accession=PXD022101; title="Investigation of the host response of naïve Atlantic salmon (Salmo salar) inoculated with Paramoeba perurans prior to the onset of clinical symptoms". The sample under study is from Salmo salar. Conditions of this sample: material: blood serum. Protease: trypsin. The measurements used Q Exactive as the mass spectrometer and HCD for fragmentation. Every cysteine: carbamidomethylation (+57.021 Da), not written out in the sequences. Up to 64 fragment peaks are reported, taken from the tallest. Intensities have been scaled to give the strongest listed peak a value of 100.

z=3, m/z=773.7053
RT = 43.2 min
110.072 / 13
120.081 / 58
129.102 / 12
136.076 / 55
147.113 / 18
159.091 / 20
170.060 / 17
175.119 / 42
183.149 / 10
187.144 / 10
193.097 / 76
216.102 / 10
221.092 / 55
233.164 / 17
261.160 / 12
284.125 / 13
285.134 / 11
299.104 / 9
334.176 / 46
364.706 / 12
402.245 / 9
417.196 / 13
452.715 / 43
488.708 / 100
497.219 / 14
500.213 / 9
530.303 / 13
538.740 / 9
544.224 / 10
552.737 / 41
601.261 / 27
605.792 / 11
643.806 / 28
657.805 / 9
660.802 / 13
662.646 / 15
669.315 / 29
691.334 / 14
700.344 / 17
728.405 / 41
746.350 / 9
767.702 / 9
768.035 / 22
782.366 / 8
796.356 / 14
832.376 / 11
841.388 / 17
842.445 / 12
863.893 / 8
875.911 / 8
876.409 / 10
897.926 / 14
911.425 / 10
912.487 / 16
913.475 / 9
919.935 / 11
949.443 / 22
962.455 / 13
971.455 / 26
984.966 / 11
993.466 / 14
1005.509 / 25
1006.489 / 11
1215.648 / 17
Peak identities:
  120.081 immonium F
  136.076 immonium Y
  175.119 y1
  193.097 a2
  221.092 b2
  233.164 internal-IF-CO
  261.160 internal-IF
  334.176 b3
  364.706 y6 2+
  402.245 y3
  530.303 y4
  662.646 y16 3+
  700.344 y17 3+
  728.405 y6
  767.702 precursor-H2O 3+
  768.035 precursor-NH3 3+
  842.445 y7
  911.425 y15-NH3 2+
  919.935 y15 2+
  984.966 y16-NH3 2+
  993.466 y16 2+
  1005.509 y8
  1215.648 y10
Suggested sequence: GYIFIQTDQPIYNPTQQVR plus a calcium ion in place of two protons (+37.947 Da), site not determined 0.90
Protein match: Complement C4 (LOC106573398, A0ABM3EVL7); Position in protein: 125-143; Taxon: Salmo salar; Observed mass: 2318.094 Da